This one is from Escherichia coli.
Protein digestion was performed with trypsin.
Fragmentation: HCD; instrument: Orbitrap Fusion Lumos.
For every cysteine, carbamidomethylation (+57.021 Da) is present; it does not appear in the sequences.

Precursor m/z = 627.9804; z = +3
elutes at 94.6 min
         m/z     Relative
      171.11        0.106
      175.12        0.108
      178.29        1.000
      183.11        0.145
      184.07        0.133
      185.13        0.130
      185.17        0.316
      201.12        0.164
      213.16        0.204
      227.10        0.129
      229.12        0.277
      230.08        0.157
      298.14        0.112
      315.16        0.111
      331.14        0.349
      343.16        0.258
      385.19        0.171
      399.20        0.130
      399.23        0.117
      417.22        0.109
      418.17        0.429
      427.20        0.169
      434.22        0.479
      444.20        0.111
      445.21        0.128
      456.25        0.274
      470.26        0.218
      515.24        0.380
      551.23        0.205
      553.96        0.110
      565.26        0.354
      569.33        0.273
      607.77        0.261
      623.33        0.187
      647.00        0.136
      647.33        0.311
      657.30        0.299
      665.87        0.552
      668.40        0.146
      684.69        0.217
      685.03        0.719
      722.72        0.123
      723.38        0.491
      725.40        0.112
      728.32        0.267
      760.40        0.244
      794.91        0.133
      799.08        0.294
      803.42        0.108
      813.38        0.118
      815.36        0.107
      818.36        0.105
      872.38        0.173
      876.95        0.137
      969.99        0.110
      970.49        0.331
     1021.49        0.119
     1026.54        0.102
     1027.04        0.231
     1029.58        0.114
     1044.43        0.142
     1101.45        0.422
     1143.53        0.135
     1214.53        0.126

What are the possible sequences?
GIDALVVIGGDGSYMGAMR - 98%

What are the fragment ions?
- b2, 171.11
- y1, 175.12
- internal GGD, 230.08
- internal IGGD, 343.16
- internal DALV, 399.23
- y4, 434.22
- b5, 470.26
- y11++, 551.23
- y5, 565.26
- b6, 569.33
- y12++, 607.77
- y13++, 657.30
- b7, 668.40
- y6, 728.32
- y7, 815.36
- y8, 872.38
- y10, 1044.43
- y11, 1101.45
- y12, 1214.53

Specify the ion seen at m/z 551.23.
What appears at m/z 551.23 is y11++, namely the last 11 residues (GGDGSYMGAMR), charge 2+.